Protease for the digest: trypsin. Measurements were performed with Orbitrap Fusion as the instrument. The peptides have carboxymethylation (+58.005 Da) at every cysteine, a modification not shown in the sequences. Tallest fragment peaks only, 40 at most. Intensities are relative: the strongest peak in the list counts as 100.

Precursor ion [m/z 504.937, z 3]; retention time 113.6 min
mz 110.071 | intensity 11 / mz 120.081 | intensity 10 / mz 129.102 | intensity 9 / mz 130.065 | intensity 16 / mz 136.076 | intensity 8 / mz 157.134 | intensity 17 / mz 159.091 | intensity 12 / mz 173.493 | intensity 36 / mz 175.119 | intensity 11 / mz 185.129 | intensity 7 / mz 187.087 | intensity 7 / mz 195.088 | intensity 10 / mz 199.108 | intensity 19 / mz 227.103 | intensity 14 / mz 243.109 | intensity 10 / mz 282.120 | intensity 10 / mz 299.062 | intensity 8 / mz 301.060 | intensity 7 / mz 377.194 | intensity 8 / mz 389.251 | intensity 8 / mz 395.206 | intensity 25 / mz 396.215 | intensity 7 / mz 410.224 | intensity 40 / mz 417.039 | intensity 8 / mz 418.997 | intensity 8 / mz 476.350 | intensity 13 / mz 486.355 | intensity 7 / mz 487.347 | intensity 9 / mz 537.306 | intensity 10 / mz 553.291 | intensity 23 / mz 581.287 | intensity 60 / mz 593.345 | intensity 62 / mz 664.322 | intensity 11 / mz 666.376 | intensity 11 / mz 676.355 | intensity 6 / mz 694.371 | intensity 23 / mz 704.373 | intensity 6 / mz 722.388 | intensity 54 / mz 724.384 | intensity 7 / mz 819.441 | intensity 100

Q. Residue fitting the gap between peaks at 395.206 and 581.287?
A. The spacing of 186.081 matches tryptophan (W), whose residue mass is 186.079.

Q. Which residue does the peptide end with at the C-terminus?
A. Arginine (R)

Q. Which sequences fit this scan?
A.
#1 HGSLWLPEGFTLR, very high

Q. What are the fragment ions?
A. 175.119: y1; 389.251: y3; 593.345: y5; 722.388: y6; 819.441: y7; 410.224: y7++; 195.088: b2; 282.120: b3; 395.206: b4; 581.287: b5; 694.371: b6; 396.215: b7++; 704.373: y6-H2O; 377.194: b4-H2O; 676.355: b6-H2O; 553.291: a5; 666.376: a6; 199.108: internal PE-CO; 227.103: internal PE; 110.071: imm(H); 120.081: imm(F); 159.091: imm(W)

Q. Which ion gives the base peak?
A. m/z 819.441: y7, the last 7 residues (PEGFTLR), charge 1+.

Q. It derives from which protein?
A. Neurogenic locus notch homolog protein 2 (NOTCH2, Q04721), residues 1706 to 1718.

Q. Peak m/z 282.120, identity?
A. Ion: b3. m/z: 282.120. Corresponds to the first 3 residues (HGS), charge 1+.

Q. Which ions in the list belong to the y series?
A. y1, y3, y5, y6 and y7.